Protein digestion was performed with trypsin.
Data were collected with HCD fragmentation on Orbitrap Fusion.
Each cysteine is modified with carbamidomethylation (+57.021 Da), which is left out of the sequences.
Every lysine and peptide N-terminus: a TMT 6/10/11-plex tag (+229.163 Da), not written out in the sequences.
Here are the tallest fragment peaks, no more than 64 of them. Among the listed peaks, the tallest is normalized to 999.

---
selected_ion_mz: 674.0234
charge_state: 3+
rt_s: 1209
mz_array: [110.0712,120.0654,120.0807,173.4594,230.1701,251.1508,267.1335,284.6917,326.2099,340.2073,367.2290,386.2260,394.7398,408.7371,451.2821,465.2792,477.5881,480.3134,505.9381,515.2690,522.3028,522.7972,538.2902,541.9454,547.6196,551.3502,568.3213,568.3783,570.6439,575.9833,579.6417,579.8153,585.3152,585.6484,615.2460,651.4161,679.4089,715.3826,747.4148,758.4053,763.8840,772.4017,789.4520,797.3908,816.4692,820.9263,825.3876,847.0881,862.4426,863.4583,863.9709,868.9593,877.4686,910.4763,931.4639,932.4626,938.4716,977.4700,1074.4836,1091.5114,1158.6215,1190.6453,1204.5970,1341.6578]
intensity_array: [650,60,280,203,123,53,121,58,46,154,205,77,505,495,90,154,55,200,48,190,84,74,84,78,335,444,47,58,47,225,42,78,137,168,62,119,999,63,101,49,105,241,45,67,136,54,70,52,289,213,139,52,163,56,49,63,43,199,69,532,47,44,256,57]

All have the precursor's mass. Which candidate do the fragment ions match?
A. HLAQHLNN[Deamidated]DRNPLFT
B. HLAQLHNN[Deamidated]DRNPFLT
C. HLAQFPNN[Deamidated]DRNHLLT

Choice A (HLAQHLNN[Deamidated]DRNPLFT).

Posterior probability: 99%
Peak labels:
120.07  y1
267.13  y2
747.41  y6
862.44  y7
977.47  y8
1091.51  y9
1204.60  y10
1341.66  y11
367.23  b1
480.31  b2
551.35  b3
679.41  b4
340.21  b4(2+)
816.47  b5
408.74  b5(2+)
465.28  b6(2+)
522.30  b7(2+)
1158.62  b8
579.82  b8(2+)
715.38  b10(2+)
772.40  b11(2+)
820.93  b12(2+)
877.47  b13(2+)
1074.48  y9-NH3
763.88  b11-NH3(2+)
868.96  b13-NH3(2+)
651.42  a4
251.15  internal HL
110.07  imm(H)
120.08  imm(F)
230.17  intact tag